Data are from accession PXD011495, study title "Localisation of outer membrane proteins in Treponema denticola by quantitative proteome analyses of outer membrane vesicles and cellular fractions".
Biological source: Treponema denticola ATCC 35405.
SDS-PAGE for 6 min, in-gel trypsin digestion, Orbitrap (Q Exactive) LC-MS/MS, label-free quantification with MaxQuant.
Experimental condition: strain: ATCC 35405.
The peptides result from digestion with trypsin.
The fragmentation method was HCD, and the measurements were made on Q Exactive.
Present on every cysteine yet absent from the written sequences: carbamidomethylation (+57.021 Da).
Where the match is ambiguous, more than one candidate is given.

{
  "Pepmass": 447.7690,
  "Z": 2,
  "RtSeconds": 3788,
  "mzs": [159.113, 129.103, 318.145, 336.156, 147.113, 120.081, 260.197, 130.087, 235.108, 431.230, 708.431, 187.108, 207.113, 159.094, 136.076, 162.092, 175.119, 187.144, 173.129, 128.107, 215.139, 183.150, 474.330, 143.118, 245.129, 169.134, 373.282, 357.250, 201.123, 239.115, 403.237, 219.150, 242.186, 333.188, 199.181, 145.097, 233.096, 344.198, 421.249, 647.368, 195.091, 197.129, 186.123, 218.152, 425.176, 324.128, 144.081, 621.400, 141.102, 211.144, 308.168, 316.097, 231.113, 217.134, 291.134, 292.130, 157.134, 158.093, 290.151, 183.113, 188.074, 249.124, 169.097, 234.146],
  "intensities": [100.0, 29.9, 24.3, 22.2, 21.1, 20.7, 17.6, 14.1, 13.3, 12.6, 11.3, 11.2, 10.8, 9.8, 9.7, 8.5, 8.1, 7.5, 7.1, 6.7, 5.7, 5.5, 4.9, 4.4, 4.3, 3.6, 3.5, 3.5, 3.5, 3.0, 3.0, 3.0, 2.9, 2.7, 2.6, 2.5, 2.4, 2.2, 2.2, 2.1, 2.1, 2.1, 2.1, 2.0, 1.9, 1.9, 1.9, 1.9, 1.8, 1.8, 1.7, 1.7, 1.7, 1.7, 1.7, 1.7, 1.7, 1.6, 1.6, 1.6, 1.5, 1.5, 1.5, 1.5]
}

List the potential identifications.
SVSFTILK, probability 99%

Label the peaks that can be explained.
120.08	immonium F
129.10	y1-H2O
130.09	y1-NH3
147.11	y1
159.11	a2
169.10	b2-H2O
187.11	b2
187.14	internal-TI-CO
197.13	internal-TI-H2O
207.11	internal-SF-CO
215.14	internal-TI
231.11	internal-FT-H2O
235.11	internal-SF
242.19	y2-H2O
249.12	internal-FT
260.20	y2
318.15	internal-SFT-H2O
336.16	internal-SFT
373.28	y3
474.33	y4
621.40	y5
708.43	y6

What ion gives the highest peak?
That peak, m/z 159.113, is a2: the first 2 residues (SV), charge 1+, minus CO.